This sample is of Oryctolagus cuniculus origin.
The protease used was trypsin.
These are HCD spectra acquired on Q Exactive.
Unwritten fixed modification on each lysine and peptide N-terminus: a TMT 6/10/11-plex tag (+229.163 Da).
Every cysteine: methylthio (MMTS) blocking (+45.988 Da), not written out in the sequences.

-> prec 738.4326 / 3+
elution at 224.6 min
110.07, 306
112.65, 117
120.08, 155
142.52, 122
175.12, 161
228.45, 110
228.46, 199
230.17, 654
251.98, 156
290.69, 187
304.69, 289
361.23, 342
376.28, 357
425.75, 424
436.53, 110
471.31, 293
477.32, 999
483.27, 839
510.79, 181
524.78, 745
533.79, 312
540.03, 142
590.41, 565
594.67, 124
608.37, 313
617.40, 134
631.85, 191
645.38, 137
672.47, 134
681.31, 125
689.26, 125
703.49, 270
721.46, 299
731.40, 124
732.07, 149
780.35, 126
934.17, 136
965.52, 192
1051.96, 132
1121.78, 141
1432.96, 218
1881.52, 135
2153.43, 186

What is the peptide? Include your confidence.
LQHLEDTLTTELITK
Confidence in the match: 0.99

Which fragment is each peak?
- 376.28: y1
- 477.32: y2
- 590.41: y3
- 703.49: y4
- 471.31: b2
- 608.37: b3
- 304.69: b3^2+
- 721.46: b4
- 361.23: b4^2+
- 425.75: b5^2+
- 965.52: b6
- 483.27: b6^2+
- 533.79: b7^2+
- 524.78: b7-H2O^2+
- 631.85: b9-H2O^2+
- 110.07: immonium H
- 230.17: tag ion

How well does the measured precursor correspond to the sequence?
Error +1.8 ppm vs. calculated m/z 738.4313.

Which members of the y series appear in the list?
y1, y2, y3 and y4.

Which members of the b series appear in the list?
b2, b3, b4, b5, b6 and b7.